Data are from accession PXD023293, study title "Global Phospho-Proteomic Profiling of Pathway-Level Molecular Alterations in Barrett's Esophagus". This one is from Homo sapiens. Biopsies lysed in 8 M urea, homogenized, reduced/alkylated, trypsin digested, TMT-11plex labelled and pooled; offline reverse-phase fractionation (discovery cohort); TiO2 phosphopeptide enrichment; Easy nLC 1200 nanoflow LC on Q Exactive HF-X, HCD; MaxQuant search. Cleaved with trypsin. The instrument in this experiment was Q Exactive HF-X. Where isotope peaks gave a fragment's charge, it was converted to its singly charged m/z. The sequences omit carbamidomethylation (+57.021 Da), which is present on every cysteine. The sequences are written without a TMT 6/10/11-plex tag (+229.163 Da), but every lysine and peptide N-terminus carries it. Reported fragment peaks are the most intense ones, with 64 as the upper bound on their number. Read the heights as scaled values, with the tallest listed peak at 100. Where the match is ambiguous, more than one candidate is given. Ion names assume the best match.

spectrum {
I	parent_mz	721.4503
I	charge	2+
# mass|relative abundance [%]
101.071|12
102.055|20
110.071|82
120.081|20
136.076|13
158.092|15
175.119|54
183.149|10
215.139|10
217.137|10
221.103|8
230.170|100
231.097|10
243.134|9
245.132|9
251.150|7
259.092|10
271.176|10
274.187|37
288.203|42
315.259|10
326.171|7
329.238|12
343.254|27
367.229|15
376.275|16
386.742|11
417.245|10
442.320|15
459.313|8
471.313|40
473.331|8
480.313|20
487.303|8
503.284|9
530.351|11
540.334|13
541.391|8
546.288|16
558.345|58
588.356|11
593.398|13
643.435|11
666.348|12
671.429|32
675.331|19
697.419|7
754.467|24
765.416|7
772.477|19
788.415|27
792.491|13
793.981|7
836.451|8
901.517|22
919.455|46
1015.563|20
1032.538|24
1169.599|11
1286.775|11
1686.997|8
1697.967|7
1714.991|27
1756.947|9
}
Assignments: y1 (175.119) | y2 (274.187) | y8 (901.517) | b1 (329.238) | b2 (442.320) | b3 (541.391) | y1-NH3 (158.092) | immonium Q (101.071) | cleaved tag (230.170)
Peptide call: VLVLTGLQDVR
Confidence: 0.99
Next best: none
Modifications: only the fixed ones
Calculated mass: 1440.8867 Da
Precursor mass error: -0.5 ppm
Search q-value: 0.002
Protein match: RAB6A-GEF complex partner protein 2 (RGP1, Q92546)
Position in protein: 158-168
Measured neutral mass: 1440.886 Da
Stretches of unproven order: L4-D9